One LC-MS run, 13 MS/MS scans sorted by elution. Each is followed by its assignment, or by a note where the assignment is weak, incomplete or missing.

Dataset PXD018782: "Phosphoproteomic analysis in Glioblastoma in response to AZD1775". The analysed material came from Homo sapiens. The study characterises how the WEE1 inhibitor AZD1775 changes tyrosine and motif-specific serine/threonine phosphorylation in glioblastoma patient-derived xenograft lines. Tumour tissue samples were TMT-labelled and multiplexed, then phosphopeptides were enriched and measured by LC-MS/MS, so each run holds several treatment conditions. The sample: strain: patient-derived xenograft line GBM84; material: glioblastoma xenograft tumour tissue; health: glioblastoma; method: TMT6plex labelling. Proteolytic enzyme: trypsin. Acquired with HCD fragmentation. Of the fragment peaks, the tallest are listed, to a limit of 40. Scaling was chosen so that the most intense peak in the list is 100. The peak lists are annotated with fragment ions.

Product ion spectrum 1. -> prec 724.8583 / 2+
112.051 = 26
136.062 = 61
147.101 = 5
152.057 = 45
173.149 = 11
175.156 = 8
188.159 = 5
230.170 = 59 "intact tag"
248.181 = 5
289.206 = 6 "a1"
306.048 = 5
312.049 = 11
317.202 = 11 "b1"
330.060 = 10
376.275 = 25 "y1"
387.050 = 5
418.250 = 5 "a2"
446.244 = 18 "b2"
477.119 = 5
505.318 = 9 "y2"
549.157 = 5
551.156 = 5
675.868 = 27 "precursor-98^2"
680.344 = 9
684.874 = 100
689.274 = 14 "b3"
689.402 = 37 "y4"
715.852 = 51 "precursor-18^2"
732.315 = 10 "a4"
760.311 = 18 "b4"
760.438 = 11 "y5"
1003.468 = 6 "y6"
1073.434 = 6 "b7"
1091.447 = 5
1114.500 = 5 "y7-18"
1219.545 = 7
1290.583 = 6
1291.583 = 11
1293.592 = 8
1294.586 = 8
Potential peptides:
  (+229.16)-SEY(+79.97)APSEK(+229.16) (confident, 99%)
Calculated monoisotopic mass: 1447.7002 Da | Precursor error: +1.3 ppm

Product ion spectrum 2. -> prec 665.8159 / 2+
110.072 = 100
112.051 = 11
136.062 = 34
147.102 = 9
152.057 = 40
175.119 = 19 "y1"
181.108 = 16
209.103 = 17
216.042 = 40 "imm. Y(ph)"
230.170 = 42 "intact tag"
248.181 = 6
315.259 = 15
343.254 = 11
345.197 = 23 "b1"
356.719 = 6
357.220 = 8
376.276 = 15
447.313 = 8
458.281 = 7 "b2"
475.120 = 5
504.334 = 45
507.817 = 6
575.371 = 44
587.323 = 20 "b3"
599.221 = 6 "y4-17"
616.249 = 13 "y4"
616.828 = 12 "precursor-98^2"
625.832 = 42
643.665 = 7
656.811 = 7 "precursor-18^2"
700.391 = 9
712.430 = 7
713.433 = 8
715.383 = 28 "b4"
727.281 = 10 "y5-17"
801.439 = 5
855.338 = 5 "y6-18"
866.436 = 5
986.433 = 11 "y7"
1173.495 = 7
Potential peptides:
  (+229.16)-DLEQPTY(+79.97)R (confident, 99%)
Calculated monoisotopic mass: 1329.6169 Da | Precursor error: +0.3 ppm

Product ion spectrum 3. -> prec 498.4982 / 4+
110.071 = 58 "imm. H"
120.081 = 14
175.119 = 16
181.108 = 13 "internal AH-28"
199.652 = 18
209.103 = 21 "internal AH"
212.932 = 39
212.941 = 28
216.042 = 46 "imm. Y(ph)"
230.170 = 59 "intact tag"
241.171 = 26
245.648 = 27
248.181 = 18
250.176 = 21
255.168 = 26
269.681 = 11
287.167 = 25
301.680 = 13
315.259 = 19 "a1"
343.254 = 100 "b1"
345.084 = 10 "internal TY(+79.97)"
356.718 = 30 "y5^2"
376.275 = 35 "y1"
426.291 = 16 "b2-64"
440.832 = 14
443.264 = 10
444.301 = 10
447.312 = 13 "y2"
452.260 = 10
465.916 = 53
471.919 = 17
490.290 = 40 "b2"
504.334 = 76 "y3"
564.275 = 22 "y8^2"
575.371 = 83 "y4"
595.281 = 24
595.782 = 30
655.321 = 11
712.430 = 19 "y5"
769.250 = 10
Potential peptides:
  (+229.16)-LM(+15.99)TGDTY(+79.97)TAHAGAK(+229.16) (probable, 90%)
Calculated monoisotopic mass: 1989.9637 Da | Precursor error: +0.0 ppm

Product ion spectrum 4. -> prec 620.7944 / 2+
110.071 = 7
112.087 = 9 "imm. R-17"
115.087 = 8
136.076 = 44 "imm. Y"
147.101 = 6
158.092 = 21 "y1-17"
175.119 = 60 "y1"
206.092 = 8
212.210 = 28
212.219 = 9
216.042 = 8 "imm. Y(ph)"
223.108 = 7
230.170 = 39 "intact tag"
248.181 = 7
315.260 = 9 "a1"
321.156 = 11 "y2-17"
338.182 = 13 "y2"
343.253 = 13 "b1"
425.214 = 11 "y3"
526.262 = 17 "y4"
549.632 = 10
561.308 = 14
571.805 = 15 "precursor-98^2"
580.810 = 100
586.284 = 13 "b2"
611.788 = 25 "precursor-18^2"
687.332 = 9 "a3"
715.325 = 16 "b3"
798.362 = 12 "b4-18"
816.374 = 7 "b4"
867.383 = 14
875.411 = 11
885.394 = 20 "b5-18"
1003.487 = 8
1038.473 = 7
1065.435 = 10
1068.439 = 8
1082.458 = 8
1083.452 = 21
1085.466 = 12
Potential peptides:
  (+229.16)-LY(+79.97)ETSYR (confident, 99%)
Calculated monoisotopic mass: 1239.5740 Da | Precursor error: +0.2 ppm

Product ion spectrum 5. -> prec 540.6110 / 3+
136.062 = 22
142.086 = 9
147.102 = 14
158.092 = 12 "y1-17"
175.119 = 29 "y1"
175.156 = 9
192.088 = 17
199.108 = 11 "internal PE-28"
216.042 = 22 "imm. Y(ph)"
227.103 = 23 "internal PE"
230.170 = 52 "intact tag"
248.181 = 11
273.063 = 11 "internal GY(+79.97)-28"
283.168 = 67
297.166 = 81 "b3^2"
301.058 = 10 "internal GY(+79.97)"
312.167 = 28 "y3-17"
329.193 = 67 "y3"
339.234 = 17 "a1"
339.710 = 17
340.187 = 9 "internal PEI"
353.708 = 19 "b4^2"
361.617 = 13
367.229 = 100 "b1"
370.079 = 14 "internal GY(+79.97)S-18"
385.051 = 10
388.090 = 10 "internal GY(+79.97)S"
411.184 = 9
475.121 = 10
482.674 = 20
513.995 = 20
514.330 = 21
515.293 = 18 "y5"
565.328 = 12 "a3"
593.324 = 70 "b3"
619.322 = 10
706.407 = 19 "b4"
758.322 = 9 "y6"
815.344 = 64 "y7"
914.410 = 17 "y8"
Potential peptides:
  (+229.16)-HPEIVGY(+79.97)SVPGR (confident, 99%)
Calculated monoisotopic mass: 1618.8071 Da | Precursor error: +2.5 ppm

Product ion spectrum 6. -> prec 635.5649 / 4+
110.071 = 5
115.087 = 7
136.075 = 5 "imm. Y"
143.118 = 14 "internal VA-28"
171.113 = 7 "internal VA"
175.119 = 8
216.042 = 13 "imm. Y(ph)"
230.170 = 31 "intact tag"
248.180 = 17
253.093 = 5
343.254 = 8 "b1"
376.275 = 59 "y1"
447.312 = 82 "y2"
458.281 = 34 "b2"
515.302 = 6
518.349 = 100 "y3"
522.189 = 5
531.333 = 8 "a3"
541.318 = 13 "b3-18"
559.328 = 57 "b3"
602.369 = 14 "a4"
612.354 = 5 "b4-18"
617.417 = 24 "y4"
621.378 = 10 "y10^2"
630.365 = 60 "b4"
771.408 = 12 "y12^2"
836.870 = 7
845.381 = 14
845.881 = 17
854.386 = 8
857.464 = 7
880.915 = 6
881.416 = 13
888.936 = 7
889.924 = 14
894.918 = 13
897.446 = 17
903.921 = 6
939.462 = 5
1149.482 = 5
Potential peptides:
  (+229.16)-LDTASS(+79.97)NGY(+79.97)QRPGSVVAAK(+229.16) (likely, 65%)
  (+229.16)-LDTAS(+79.97)SNGY(+79.97)QRPGSVVAAK(+229.16) (unlikely, 20%)
The fragments leave the site open.

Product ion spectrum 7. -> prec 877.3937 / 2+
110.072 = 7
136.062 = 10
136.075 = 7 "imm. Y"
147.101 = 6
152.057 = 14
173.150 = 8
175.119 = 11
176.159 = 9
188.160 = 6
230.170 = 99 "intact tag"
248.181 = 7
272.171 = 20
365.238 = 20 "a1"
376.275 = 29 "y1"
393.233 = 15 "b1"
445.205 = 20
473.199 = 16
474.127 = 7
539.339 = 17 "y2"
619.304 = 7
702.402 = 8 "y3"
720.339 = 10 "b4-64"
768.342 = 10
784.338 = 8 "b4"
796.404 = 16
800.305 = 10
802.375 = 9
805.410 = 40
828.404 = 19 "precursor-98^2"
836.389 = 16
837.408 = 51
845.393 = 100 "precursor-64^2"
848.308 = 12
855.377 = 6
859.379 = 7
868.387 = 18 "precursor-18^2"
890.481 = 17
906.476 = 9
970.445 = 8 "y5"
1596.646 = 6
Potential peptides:
  (+229.16)-YM(+15.99)EDS(+79.97)TYYK(+229.16) (possible, 50%)
  (+229.16)-YM(+15.99)EDST(+79.97)YYK(+229.16) (unlikely, 25%)
  (+229.16)-YM(+15.99)EDSTY(+79.97)YK(+229.16) (unlikely, 20%)
The fragments leave the site open.

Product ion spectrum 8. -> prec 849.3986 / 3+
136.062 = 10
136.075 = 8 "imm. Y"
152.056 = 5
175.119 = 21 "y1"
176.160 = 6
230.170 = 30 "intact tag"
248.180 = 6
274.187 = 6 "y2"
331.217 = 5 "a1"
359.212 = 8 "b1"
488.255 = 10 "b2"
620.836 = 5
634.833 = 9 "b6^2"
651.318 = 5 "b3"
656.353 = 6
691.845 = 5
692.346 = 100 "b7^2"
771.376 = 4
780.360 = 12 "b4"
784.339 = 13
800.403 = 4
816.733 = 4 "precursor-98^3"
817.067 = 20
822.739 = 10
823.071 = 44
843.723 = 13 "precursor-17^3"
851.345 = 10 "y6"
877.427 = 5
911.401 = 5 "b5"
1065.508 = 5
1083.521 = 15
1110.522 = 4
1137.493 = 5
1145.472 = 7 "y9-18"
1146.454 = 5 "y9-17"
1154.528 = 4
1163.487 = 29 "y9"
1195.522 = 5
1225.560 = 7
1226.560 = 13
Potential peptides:
  (+229.16)-EEYEMK(+229.16)DPTNGYY(+79.97)NVR (possible, 50%)
  (+229.16)-EEYEMK(+229.16)DPTNGY(+79.97)YNVR (possible, 45%)
The fragments leave the site open.

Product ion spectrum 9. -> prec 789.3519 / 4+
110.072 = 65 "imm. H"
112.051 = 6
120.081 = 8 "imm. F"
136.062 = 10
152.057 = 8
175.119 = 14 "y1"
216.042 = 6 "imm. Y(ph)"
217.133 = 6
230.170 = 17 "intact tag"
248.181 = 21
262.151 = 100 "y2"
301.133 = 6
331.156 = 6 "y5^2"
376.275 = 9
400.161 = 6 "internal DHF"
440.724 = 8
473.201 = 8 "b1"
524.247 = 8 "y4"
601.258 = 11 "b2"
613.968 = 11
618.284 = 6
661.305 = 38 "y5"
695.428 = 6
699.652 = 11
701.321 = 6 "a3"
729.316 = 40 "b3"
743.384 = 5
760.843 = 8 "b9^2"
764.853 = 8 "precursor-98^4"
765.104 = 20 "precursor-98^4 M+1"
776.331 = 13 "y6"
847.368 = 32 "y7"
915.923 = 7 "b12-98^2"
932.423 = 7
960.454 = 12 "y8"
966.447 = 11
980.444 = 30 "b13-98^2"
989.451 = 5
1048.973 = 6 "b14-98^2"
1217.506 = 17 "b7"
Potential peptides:
  (+229.16)-Y(+79.97)QQPFEDFRIS(+79.97)QEHLADHFDSR (confident, 99%)
Calculated monoisotopic mass: 3153.3586 Da | Precursor error: +6.3 ppm

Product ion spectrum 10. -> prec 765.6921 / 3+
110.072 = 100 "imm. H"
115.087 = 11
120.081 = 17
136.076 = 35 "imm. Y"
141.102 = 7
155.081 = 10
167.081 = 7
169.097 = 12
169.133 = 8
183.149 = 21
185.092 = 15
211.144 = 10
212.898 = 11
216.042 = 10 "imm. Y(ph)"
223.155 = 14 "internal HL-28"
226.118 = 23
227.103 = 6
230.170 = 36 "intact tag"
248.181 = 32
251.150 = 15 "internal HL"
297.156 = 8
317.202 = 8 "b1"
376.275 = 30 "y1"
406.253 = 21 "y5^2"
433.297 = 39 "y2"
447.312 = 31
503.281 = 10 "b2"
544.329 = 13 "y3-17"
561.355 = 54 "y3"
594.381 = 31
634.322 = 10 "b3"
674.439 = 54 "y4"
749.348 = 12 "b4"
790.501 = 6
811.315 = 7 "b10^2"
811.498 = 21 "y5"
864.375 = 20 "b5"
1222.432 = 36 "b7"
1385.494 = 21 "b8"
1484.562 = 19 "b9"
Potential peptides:
  (+229.16)-SWMDDY(+79.97)DYVHLQGK(+229.16) (probable, 95%)
Calculated monoisotopic mass: 2294.0485 Da | Precursor error: +2.6 ppm

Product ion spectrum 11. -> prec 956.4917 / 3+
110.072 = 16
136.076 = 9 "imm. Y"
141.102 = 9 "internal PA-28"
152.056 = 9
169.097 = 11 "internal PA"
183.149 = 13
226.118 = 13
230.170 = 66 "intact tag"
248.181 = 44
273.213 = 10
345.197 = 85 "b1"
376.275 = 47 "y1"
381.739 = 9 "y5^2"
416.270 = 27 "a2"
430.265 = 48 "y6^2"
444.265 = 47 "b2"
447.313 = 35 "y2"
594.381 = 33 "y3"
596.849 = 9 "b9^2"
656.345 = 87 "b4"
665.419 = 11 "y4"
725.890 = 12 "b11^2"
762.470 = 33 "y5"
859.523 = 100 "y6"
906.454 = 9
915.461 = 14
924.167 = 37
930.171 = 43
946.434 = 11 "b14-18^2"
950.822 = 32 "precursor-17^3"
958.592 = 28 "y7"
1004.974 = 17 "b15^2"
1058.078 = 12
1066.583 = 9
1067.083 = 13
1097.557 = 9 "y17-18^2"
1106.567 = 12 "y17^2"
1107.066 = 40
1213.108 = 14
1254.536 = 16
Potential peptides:
  (+229.16)-DVPDGPLLREETY(+79.97)DVPPAFAK(+229.16) (probable, 90%)
  (+229.16)-DVPDGPLLREET(+79.97)YDVPPAFAK(+229.16) (unlikely, 5%)
The fragments leave the site open.
Calculated monoisotopic mass: 2866.4560 Da | Precursor error: -0.9 ppm

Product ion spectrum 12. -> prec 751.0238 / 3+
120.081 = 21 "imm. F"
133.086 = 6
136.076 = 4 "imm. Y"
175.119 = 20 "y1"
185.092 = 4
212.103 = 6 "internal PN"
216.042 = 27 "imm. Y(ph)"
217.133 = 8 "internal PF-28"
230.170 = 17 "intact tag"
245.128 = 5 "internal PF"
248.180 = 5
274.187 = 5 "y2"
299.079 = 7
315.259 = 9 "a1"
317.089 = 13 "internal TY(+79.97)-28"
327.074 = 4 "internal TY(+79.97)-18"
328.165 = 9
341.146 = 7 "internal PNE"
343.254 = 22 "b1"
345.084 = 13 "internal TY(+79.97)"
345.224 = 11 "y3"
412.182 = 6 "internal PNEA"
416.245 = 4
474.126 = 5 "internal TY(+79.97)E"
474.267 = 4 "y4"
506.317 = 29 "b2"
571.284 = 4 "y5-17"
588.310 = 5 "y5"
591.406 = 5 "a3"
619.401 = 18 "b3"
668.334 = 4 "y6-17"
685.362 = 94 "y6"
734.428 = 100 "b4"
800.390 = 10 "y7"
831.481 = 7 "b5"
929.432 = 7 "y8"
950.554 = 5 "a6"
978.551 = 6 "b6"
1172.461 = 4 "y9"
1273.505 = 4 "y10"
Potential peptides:
  (+229.16)-IYIDPFTY(+79.97)EDPNEAVR (confident, 99%)
Calculated monoisotopic mass: 2250.0449 Da | Precursor error: +2.1 ppm

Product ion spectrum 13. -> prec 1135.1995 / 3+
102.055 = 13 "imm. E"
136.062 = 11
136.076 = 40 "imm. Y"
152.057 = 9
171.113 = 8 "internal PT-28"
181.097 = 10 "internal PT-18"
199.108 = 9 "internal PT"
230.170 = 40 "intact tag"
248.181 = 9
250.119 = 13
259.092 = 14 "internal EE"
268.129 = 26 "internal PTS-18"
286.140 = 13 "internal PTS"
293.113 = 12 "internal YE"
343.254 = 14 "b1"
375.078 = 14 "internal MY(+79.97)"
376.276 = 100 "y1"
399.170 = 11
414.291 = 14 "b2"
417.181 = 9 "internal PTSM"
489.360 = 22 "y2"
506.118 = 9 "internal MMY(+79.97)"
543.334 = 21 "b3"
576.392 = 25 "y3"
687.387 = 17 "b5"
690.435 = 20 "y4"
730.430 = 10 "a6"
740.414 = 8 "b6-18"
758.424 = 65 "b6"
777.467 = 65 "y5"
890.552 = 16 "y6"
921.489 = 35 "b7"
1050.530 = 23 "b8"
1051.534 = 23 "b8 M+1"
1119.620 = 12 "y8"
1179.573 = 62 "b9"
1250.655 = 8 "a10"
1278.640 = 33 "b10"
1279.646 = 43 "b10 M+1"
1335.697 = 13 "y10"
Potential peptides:
  (+229.16)-LAEGSAYEEVPTSMMY(+79.97)SENDISNSIK(+229.16) (likely, 65%)
  (+229.16)-LAEGSAYEEVPTS(+79.97)MMYSENDISNSIK(+229.16) (unlikely, 20%)
  (+229.16)-LAEGSAYEEVPT(+79.97)SMMYSENDISNSIK(+229.16) (unlikely, 10%)
The fragments leave the site open.